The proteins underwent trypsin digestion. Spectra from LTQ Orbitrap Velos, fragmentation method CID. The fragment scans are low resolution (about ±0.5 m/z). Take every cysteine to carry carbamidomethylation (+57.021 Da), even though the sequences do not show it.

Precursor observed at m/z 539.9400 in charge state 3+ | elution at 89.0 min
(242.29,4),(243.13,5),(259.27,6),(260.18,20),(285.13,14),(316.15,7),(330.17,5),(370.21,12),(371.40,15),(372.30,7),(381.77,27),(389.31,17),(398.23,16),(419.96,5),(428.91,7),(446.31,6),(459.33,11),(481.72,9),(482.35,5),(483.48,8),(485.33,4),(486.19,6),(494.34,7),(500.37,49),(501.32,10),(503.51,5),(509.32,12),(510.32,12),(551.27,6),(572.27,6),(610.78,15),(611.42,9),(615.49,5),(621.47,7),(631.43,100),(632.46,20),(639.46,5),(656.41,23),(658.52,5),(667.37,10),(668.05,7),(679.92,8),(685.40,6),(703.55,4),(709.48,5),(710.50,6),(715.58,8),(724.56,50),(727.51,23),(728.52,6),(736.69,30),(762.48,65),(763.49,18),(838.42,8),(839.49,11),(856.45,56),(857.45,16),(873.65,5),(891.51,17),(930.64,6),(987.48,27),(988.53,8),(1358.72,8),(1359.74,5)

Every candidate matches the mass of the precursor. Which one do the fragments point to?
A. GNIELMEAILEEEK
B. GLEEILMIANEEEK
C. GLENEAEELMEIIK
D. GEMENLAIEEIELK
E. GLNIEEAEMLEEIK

Select E (GLNIEEAEMLEEIK).

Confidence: 0.99
What each peak is: 242.29 -> y(2)-18, 243.13 -> y(2)-17, 260.18 -> y(2), 285.13 -> b(3), 316.15 -> y(5)^2+, 370.21 -> a(4), 381.77 -> y(6)^2+, 389.31 -> y(3), 398.23 -> b(4), 428.91 -> b(8)^2+, 446.31 -> y(7)^2+, 481.72 -> y(8)^2+, 485.33 -> b(9)-18^2+, 494.34 -> b(9)^2+, 500.37 -> y(4)-18, 509.32 -> b(5)-18, 610.78 -> y(10)^2+, 615.49 -> b(11)^2+, 631.43 -> y(5), 632.46 -> y(5) isotope, 656.41 -> b(6), 658.52 -> y(11)-18^2+, 667.37 -> y(11)^2+, 679.92 -> b(12)^2+, 709.48 -> b(7)-18, 715.58 -> y(12)-18^2+, 724.56 -> y(12)^2+, 727.51 -> b(7) or b(13)-18^2+, 736.69 -> b(13)^2+, 762.48 -> y(6), 763.49 -> y(6) isotope, 838.42 -> b(8)-18, 856.45 -> b(8), 857.45 -> b(8) isotope, 891.51 -> y(7), 987.48 -> b(9), 988.53 -> b(9) isotope, 1358.72 -> b(12), 1359.74 -> b(12) isotope